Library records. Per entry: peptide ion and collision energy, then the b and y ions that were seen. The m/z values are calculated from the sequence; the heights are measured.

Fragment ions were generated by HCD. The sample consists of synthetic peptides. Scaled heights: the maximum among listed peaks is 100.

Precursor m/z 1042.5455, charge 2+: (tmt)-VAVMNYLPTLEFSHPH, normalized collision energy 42
156.077 = 65.0 <y1>
253.130 = 56.0 <y2>
329.239 = 53.0 <b1>
400.276 = 86.0 <b2>
477.220 = 4.0 <y4>
499.344 = 68.0 <b3>
624.289 = 2.0 <y5>
630.385 = 41.0 <b4>
744.428 = 100.0 <b5>
907.491 = 75.0 <b6>
1020.575 = 41.0 <b7>
1064.516 = 2.0 <y9>
1218.675 = 3.0 <b9>
1460.802 = 2.0 <b11>

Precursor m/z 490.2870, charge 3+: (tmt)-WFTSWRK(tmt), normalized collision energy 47
266.692 = 3.0 <y2++>
359.732 = 5.0 <y3++>
376.276 = 100.0 <y1>
403.248 = 4.0 <y4++>
416.250 = 84.0 <b1>
453.772 = 2.0 <y5++>
527.306 = 8.0 <y6++>
563.318 = 47.0 <b2>
664.366 = 22.0 <b3>
751.398 = 11.0 <b4>
805.488 = 2.0 <y4>
906.536 = 2.0 <y5>
1053.604 = 4.0 <y6>

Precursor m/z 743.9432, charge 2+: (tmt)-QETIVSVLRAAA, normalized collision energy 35
358.229 = 50.0 <b1>
487.271 = 50.0 <b2>
588.319 = 37.5 <b3>
600.383 = 37.5 <y6>
628.382 = 100.0 <b9++>
663.901 = 12.5 <b10++>
687.415 = 25.0 <y7>
699.419 = 50.0 <b11++>
701.403 = 50.0 <b4>
786.483 = 25.0 <y8>
800.472 = 50.0 <b5>
887.504 = 37.5 <b6>
899.567 = 25.0 <y9>
986.572 = 25.0 <b7>
1000.615 = 50.0 <y10>
1099.656 = 12.5 <b8>
1129.658 = 50.0 <y11>

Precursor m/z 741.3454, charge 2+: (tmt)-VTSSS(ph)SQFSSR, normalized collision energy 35
175.119 = 92.0 <y1>
262.151 = 19.0 <y2>
329.239 = 100.0 <b1>
349.183 = 24.0 <y3>
430.286 = 33.0 <b2>
496.251 = 26.0 <y4>
517.318 = 40.0 <b3>
604.350 = 20.0 <b4>
624.310 = 10.0 <y5>
711.342 = 71.0 <y6>
986.439 = 10.0 <b7>

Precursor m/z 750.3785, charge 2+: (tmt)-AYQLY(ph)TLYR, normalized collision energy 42
175.119 = 100.0 <y1>
301.207 = 69.0 <b1>
338.182 = 33.0 <y2>
451.266 = 11.0 <y3>
464.271 = 44.0 <b2>
552.314 = 10.0 <y4>
592.329 = 85.0 <b3>
705.413 = 58.0 <b4>
795.344 = 8.0 <y5>
908.428 = 8.0 <y6>
948.443 = 21.0 <b5>
1036.486 = 1.0 <y7>
1049.491 = 10.0 <b6>
1162.575 = 3.0 <b7>
1199.550 = 10.0 <y8>
1325.638 = 6.0 <b8>